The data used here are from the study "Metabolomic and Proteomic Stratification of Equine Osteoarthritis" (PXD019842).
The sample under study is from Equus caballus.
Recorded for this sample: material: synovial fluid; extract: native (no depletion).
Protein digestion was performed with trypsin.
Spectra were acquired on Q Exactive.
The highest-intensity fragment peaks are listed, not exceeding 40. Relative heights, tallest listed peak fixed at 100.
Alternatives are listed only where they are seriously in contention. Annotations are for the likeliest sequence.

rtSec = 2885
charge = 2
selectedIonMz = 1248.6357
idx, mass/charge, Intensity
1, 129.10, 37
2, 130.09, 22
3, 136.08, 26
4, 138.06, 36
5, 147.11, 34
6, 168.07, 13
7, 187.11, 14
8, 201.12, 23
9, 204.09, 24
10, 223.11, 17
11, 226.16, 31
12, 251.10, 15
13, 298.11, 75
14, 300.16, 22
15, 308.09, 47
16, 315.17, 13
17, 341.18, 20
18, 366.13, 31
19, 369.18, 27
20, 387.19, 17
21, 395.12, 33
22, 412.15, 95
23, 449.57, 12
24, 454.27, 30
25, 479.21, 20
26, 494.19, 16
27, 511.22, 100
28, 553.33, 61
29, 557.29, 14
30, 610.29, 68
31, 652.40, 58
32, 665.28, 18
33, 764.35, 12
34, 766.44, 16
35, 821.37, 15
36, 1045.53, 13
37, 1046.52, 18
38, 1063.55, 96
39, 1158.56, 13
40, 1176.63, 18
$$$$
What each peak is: y1 at 147.11; y2 at 298.11; y3 at 412.15; y4 at 511.22; y5 at 610.29; y9 at 1063.55; y10 at 1176.63; b3 at 300.16; b4 at 387.19; b6 at 665.28; b7 at 764.35; b8 at 821.37; y1-H2O at 129.10; y1-NH3 at 130.09; y3-NH3 at 395.12; y4-NH3 at 494.19; y9-H2O at 1045.53; y9-NH3 at 1046.52; b4-H2O at 369.18; internal VS at 187.11; internal LS at 201.12; internal SY-CO at 223.11; internal PK at 226.16; internal SY at 251.10; internal GVSA at 315.17; internal PKD at 341.18; internal SYD at 366.13; internal IPKD at 454.27; internal DLSY at 479.21; internal PKDIV at 553.33; internal PKDIVV at 652.40; immonium Y at 136.08
Leading candidate: ADLSYDVGVSALEIPKDIVVNC[+47.9847]K, probability 90%
Chemical formula: C108H178N26O39S
Calculated mass: 2495.2465 Da
Error: +4.1 ppm
Bonds covered: 12 of 22
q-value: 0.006
Species: Equus caballus